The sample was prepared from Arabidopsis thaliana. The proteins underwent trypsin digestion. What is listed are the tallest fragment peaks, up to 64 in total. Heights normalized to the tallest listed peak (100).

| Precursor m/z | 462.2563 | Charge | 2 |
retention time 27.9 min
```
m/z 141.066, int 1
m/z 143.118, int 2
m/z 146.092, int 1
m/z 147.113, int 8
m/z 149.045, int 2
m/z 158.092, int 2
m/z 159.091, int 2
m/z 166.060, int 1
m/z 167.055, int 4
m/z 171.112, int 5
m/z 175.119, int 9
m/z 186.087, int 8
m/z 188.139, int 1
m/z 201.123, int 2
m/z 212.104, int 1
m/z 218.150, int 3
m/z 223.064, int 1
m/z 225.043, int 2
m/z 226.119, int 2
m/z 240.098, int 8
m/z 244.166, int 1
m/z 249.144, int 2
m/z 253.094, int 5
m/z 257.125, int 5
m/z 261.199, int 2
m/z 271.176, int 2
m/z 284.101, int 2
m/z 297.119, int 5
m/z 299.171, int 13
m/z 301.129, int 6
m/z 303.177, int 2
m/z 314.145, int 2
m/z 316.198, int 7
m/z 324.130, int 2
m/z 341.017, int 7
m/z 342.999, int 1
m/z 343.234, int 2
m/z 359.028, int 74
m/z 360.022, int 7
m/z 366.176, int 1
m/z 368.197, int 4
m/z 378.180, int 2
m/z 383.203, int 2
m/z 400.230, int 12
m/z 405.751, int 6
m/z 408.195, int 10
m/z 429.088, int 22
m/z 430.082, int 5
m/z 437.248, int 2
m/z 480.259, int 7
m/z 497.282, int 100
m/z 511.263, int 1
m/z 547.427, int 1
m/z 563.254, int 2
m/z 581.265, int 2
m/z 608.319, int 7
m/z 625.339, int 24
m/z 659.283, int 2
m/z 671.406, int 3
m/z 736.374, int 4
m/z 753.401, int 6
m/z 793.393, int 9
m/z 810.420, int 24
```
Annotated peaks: 497.282 is y4; 625.339 is y5; 810.420 is y7; 299.171 is b3; 400.230 is y3; 175.119 is y1; 793.393 is y7-NH3; 186.087 is int(GQ); 480.259 is y4-NH3; 608.319 is y5-NH3; 753.401 is y6; 257.125 is int(QQ); 171.112 is b2; 736.374 is y6-NH3; 271.176 is a3; 249.144 is y4(2+); 383.203 is y3-NH3; 314.145 is int(GQQ); 158.092 is y1-NH3; 303.177 is y2; 143.118 is a2; 226.119 is int(QP)
Candidate sequences:
1. LGQQPPQR (prob. 99%)
Modifications: none; Molecular formula: C39H66N14O12; Intensity explained: 53%; Backbone bonds with an ion: 7 of 7